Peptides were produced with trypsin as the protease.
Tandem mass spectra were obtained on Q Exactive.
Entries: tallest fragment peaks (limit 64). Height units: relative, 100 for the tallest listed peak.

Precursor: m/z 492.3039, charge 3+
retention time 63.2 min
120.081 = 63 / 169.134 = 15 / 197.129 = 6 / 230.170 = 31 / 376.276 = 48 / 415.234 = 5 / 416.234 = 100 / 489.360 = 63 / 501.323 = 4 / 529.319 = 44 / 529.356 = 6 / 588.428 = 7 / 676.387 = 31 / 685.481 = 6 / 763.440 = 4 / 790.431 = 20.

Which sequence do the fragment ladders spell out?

Neutral mass 1473.890 Da (precursor m/z 492.3039, 3+).

y series, C-terminal end first, starting from the mass of water plus a proton (19.018):
y1 376.276: +357.258 = K(+229.16)
y2 489.360: +113.084 = L/I
y3 588.428: +99.068 = V
y4 685.481: +97.053 = P
Intact peptide (MH+) less the final y ion: 789.42 = an unread stretch

Reading the b ions from the N-terminus, with a proton (1.007) as the start:
b(n) 416.234: +415.227 = maybe W, or A + D, or E + G, after taking off the terminal +229.16; order not shown
b(n) 529.319: +113.085 = L/I
b(n) 676.387: +147.068 = F
b(n) 790.431: +114.044 = N

Putting the steps together: <gap 415.227>LFNPVLK[+229.1629]. This is not a full sequence. Each L may be isoleucine.

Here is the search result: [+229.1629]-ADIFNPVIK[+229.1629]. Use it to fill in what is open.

[+229.1629]-AD accounts for the 415.227 gap (calc. 415.227).
Total: 1473.896 Da calculated, 1473.890 Da from the precursor.

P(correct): 99%
Marked peaks:
F immonium: 120.08
int(PV-CO): 169.13
int(PV): 197.13
intact tag: 230.17
y1: 376.28
b2: 416.23
y2: 489.36
a3: 501.32
b3: 529.32
y3: 588.43
b4: 676.39
y4: 685.48
b5: 790.43